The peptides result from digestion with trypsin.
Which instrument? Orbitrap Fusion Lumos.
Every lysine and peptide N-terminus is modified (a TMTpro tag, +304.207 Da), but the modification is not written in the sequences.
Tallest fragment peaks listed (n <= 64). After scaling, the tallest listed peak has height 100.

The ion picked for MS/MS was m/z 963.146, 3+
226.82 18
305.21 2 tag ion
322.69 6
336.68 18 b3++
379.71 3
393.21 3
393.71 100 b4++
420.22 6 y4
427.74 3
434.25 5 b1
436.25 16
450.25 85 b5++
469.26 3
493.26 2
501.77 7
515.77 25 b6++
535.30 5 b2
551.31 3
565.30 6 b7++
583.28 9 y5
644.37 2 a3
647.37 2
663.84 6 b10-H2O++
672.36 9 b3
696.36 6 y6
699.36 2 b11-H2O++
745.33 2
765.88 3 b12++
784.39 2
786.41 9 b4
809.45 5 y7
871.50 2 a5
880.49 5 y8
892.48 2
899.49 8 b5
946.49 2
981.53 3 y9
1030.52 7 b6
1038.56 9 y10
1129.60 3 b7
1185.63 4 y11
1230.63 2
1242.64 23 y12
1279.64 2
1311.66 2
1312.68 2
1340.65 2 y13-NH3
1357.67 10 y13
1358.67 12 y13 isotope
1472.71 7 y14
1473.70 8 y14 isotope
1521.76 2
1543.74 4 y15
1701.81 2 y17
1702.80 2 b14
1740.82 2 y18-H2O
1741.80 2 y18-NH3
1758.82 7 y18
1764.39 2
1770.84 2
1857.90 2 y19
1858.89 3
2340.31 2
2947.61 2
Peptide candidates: {"ETHNLMVGGTADN[Deamidated]GFGTALLYSGTR": "confident"}
Modifications: deamidation on N13; Matched intensity: 82%; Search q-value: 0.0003; Order not shown by the fragments: G9-T10, S22-R25